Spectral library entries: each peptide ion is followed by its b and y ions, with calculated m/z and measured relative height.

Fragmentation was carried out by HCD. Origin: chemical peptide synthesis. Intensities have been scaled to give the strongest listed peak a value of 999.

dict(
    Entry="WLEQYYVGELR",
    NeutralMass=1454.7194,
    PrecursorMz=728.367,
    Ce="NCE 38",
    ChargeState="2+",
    msms=[(175.119,879,"y1+"),(288.203,539,"y2+"),(300.171,450,"b2+"),(417.246,30,"y3+"),(429.213,190,"b3+"),(474.267,699,"y4+"),(573.336,629,"y5+"),(736.399,929,"y6+"),(899.462,759,"y7+"),(1027.521,559,"y8+"),(1156.563,999,"y9+"),(1269.647,280,"y10+"),(1281.615,30,"b10+")]
)

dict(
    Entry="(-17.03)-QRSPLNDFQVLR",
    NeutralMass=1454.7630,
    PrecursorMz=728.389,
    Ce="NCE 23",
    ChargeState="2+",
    msms=[(175.119,250,"y1+"),(268.140,290,"b2+"),(288.203,50,"y2+"),(340.180,150,"b6++"),(355.172,190,"b3+"),(387.271,30,"y3+"),(515.330,30,"y4+"),(535.257,20,"b9++"),(551.306,80,"y9++"),(594.822,30,"y10++"),(662.398,999,"y5+"),(679.352,30,"b6+"),(777.425,60,"y6+"),(794.379,839,"b7+"),(891.468,50,"y7+"),(1168.575,60,"b10+"),(1188.637,140,"y10+"),(1281.659,100,"b11+")]
)

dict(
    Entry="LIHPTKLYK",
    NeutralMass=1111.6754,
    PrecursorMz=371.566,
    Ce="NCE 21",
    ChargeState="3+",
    msms=[(147.113,50,"y1+"),(227.175,90,"b2+"),(310.176,50,"y2+"),(345.719,10,"b6++"),(364.234,110,"b3+"),(375.231,270,"y6++"),(423.260,50,"y3+"),(443.761,999,"y7++"),(500.303,340,"y8++"),(551.355,20,"y4+"),(562.335,10,"b5+"),(652.403,40,"y5+"),(690.430,10,"b6+"),(749.456,460,"y6+")]
)

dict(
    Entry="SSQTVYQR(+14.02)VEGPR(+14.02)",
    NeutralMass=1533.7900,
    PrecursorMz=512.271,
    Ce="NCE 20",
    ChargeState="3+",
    msms=[(175.071,150,"b2+"),(303.130,60,"b3+"),(343.209,30,"y3+"),(371.222,60,"y6++"),(404.178,100,"b4+"),(435.251,110,"y7++"),(472.251,50,"y4+"),(482.746,20,"b8++"),(503.246,80,"b5+"),(516.783,759,"y8++"),(532.280,20,"b9++"),(566.317,390,"y9++"),(571.320,20,"y5+"),(596.801,20,"b10++"),(616.841,999,"y10++"),(680.870,509,"y11++"),(724.386,20,"y12++")]
)

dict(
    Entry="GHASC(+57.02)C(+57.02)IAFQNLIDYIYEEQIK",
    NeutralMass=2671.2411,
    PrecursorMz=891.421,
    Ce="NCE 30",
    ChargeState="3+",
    msms=[(147.113,60,"y1+"),(195.088,210,"b2+"),(260.197,50,"y2+"),(266.125,80,"b3+"),(388.255,70,"y3+"),(393.655,70,"b7++"),(429.173,70,"b8++"),(517.298,320,"y4+"),(566.737,150,"b10++"),(623.758,370,"b11++"),(646.341,240,"y5+"),(673.218,210,"b6+"),(680.300,440,"b12++"),(786.302,500,"b7+"),(809.404,909,"y6+"),(857.339,799,"b8+"),(922.488,450,"y7+"),(1004.408,430,"b9+"),(1085.551,340,"y8+"),(1132.466,260,"b10+"),(1200.578,999,"y9+"),(1246.509,210,"b11+"),(1313.662,679,"y10+"),(1359.593,120,"b12+"),(1426.746,60,"y11+"),(1540.789,140,"y12+")]
)